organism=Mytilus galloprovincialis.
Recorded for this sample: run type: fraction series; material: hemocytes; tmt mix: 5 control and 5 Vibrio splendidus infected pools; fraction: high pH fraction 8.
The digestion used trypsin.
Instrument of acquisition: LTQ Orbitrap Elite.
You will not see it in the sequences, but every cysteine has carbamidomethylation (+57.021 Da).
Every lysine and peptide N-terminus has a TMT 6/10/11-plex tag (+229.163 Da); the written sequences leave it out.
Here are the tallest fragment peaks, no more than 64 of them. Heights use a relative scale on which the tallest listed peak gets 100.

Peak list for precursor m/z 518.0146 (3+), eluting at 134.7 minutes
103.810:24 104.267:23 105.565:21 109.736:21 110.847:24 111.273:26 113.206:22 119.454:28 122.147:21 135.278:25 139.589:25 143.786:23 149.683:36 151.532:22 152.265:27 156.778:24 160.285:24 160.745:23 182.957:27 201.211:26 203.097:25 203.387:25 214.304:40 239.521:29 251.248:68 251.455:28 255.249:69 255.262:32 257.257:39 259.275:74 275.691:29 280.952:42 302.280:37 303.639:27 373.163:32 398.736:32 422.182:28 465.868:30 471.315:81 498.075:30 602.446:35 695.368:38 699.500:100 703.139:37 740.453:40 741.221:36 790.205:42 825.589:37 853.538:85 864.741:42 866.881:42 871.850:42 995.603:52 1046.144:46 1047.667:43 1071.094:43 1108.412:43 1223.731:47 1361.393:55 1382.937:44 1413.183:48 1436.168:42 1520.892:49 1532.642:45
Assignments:
y3 602.446
y4 699.500
b3 471.315
b6 740.453
b7 853.538
Possible sequences:
- AVAPATIPILK (high, 90%)
Modified residues: only the fixed ones
Precursor error: +3.5 ppm
Explained intensity: 14%
Bonds covered: 4 of 10
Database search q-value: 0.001
Protein: Mitochondria-eating protein C-terminal domain-containing protein (MGAL_10B048980, A0A8B6BW48)
Protein positions: 479-489
Taxon: Mytilus galloprovincialis
Stretches of unproven order: A1-A3, P4-T6, I9-K11